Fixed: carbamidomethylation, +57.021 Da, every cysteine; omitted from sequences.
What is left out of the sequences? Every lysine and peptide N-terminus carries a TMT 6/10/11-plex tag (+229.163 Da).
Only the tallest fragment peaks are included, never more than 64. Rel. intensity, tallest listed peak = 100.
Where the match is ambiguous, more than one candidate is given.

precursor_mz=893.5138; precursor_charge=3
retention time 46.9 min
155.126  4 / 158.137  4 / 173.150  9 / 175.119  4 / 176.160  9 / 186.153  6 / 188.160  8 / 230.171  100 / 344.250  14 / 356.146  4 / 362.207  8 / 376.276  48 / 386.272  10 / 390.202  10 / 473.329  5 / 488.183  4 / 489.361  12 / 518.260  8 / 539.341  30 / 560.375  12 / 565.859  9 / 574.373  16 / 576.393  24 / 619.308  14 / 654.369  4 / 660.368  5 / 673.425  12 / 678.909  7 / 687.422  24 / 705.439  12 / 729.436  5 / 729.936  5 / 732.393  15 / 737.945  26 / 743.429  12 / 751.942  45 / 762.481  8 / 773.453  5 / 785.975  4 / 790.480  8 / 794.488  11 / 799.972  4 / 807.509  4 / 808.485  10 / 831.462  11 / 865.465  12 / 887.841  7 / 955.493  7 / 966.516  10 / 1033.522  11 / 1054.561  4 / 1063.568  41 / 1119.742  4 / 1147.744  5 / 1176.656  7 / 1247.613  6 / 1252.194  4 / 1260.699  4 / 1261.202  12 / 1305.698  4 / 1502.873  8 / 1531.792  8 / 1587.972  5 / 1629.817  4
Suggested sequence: RYAGLKPEELPTCESLK
Est. probability: 99%
PTMs: only the fixed ones
Error: +4.3 ppm
Explained intensity: 61%
Bonds covered: 12 of 16
Taxon: Mus musculus
Measured neutral mass: 2677.520 Da
Annotation: [(230.171, "whole tag"), (376.276, "y1"), (751.942, "b9++"), (1063.568, "y7"), (687.422, "b8++"), (576.393, "y3"), (574.373, "b6++"), (865.465, "y5"), (743.429, "b9-NH3++"), (705.439, "y4"), (489.361, "y2"), (966.516, "y6"), (386.272, "b1"), (808.485, "b10++"), (565.859, "b6-NH3++"), (1531.792, "y11"), (762.481, "a5"), (790.480, "b5"), (1502.873, "b9"), (887.841, "prec-NH3+++"), (678.909, "b8-NH3++"), (1176.656, "y8"), (660.368, "b4-NH3"), (1147.744, "b6"), (773.453, "b5-NH3"), (356.146, "internal PEE"), (1119.742, "a6"), (799.972, "b10-NH3++"), (1305.698, "y9"), (488.183, "internal PTCE")]

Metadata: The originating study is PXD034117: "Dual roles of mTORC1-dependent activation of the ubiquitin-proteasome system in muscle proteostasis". The analysed material came from Mus musculus. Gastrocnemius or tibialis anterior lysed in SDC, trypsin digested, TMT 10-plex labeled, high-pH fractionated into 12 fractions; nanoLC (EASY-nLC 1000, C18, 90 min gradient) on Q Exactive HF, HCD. Recorded for this sample: material: skeletal muscle. Proteolysis: trypsin. Mass spectrometer: Q Exactive HF.